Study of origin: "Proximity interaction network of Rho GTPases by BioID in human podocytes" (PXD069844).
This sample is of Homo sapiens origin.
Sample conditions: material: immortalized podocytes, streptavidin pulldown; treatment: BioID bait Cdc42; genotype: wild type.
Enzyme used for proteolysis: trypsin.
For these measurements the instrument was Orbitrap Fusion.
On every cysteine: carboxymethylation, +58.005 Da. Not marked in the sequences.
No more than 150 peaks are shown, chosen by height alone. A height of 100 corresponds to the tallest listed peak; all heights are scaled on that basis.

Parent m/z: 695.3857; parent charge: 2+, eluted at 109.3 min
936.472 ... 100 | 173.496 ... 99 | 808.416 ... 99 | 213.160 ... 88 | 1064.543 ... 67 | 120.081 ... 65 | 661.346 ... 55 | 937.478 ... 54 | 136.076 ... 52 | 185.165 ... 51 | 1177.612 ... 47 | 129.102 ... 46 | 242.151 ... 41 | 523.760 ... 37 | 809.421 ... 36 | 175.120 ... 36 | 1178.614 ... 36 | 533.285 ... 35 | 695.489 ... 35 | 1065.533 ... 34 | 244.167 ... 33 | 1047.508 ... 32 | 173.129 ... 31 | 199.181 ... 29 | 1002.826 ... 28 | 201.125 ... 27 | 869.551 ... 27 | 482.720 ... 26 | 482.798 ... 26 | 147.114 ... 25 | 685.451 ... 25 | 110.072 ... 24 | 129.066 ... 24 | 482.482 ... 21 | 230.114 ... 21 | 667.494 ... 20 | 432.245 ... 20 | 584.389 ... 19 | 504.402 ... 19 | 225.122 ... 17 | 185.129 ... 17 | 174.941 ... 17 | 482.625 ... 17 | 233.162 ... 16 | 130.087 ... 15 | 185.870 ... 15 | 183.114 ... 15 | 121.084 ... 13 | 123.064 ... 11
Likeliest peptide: VLLQQFQTAWR (confident)
Formula: C65H100N18O16; Calculated monoisotopic mass: 1388.7565 Da; Precursor error: +0.3 ppm; Bonds covered: 7 of 10; Protein: Limbin (EVC2, Q86UK5); Taxon: Homo sapiens; Order not fixed by the main ion series: V1-L2, T8-W10
Peaks accounted for: 120.081 is F immonium; 121.084 is F immonium 13C; 175.120 is y1; 185.165 is a2; 213.160 is b2; 230.114 is int QT; 242.151 is int LQ; 523.760 is y8-H2O++; 533.285 is y4; 661.346 is y5; 808.416 is y6; 809.421 is y6 13C; 936.472 is y7; 937.478 is y7 13C; 1047.508 is y8-NH3; 1064.543 is y8; 1177.612 is y9; 1178.614 is y9 13C